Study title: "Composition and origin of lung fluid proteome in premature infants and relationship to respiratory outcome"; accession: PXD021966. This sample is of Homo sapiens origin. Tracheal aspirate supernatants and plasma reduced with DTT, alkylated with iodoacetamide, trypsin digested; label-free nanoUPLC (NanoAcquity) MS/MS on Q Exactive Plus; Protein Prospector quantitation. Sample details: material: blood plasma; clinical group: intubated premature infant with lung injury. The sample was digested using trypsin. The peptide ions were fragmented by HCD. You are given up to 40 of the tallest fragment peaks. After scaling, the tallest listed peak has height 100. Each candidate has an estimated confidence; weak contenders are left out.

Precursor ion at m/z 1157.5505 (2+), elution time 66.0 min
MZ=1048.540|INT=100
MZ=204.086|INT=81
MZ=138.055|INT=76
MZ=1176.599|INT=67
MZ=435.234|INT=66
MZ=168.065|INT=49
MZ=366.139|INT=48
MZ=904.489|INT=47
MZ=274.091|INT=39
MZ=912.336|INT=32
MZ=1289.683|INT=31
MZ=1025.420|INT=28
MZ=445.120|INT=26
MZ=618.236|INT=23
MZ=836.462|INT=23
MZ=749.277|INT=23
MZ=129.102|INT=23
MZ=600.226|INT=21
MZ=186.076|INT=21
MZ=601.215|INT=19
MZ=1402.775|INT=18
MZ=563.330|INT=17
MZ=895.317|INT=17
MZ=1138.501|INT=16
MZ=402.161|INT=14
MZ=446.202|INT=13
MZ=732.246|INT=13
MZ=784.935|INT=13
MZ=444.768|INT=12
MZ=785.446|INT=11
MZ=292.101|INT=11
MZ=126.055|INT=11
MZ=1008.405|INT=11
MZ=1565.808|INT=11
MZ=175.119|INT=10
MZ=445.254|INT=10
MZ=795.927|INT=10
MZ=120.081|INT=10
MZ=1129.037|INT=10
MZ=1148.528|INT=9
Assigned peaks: y1 175.119, b4 402.161, y3 435.234, y4 563.330, b6-H2O 600.226, b6 618.236, b7 749.277, y7 836.462, b8 912.336, b9 1025.420, y9 1048.540, y19++ 1129.037, b10 1138.501, y10 1176.599, y11 1289.683, y12 1402.775
First choice: GGE[+57.0215]TSEMYLIQPDSSVKPYR
Reliability: tentative, 45%
Competing matches: [+57.0215]-GGETSEMYLIQPDSSVKPYR [doubtful, 10%]
The peaks do not settle the modification site.